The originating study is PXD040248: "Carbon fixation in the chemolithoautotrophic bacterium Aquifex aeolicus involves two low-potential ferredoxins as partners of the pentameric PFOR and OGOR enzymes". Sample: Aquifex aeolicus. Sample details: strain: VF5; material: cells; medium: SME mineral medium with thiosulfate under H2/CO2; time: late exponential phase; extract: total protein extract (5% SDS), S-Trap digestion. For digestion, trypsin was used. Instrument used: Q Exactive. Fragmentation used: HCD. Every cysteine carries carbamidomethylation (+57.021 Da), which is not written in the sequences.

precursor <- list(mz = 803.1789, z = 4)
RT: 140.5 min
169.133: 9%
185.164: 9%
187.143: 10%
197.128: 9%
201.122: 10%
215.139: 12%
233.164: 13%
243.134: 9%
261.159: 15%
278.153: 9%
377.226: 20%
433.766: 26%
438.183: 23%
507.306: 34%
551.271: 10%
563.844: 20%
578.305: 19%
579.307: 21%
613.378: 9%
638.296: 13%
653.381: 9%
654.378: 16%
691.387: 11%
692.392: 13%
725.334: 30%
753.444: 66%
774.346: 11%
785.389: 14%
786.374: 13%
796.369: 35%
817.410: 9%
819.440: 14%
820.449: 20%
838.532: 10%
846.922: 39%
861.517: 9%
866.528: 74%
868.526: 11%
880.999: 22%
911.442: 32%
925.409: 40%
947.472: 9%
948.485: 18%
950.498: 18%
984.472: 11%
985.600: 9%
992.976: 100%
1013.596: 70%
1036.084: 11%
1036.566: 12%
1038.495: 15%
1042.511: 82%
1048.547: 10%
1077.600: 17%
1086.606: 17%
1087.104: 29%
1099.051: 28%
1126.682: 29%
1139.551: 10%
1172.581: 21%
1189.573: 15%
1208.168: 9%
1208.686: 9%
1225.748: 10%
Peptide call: MRVPLGVIFIVYESRPNVTIEASSLCMK (prob. 99%)
Explained intensity: 79% | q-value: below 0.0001 | From protein: Gamma-glutamyl phosphate reductase (proA, O67166) | Observed mass: 3208.686 Da
Explained peaks:
ion	m/z
y17++	992.976
y18++	1042.511
b8	866.528
b9	1013.596
b7	753.444
y8	925.409
y15++	846.922
y7	796.369
b9++	507.306
y16++	911.442
y6	725.334
b10	1126.682
b19++ isotope	1087.104
y19++	1099.051
b8++	433.766
y3	438.183
b15++	880.999
y20++	1172.581
b10++	563.844
b7++	377.226
b19++	1086.606
b19-H2O++	1077.600
b6	654.378
y9	1038.495
int IF	261.159
int IF-CO	233.164
y5	638.296
int TI	215.139
y17-NH3++	984.472
b18++	1036.084
int VT	201.122
y4	551.271
b11	1225.748
a8	838.532
y10	1139.551
int TI-CO	187.143
int VP	197.128
int IE	243.134
b11++	613.378
a9	985.600
y2	278.153
int VP-CO	169.133